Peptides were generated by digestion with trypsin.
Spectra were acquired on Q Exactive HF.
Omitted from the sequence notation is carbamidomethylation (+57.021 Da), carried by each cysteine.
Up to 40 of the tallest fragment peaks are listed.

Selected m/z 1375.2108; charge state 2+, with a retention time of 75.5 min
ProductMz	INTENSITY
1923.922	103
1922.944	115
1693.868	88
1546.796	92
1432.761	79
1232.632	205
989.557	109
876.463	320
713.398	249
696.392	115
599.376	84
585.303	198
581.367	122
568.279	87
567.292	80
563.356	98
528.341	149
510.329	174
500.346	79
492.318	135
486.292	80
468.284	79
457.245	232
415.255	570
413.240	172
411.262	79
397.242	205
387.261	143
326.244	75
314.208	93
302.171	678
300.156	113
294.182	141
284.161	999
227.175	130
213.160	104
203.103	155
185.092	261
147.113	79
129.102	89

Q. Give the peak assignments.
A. b3-H2O = 284.161; b3 = 302.171; b4 = 415.255; y6 = 876.463; b2-H2O = 185.092; y5 = 713.398; y3 = 457.245; b4-H2O = 397.242; y9 = 1232.632; y4 = 585.303; b5-H2O = 510.329; int. LLAD = 413.240; b2 = 203.103; b5 = 528.341; a4 = 387.261; y2 = 294.182; int. LL = 227.175; b6-H2O = 581.367; y15 = 1922.944; b7-H2O = 696.392; int. LAD = 300.156; y7 = 989.557; int. VL = 213.160; int. TVL = 314.208; y12 = 1546.796; y1-H2O = 129.102; y13 = 1693.868; y4-NH3 = 568.279; b6 = 599.376; y4-H2O = 567.292; y1 = 147.113; y11 = 1432.761; a5 = 500.346; int. VLL = 326.244

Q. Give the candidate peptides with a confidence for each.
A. TTVLLADINDFNTVNEIYKQYFK, probability 0.99

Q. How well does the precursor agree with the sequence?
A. The mass error is +2.2 ppm, as the calculated m/z is 1375.2078.

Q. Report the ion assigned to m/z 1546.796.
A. Assignment for m/z 1546.796: y12, i.e. the last 12 residues (NTVNEIYKQYFK), charge 1+.

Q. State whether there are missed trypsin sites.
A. 1 in total, after K19.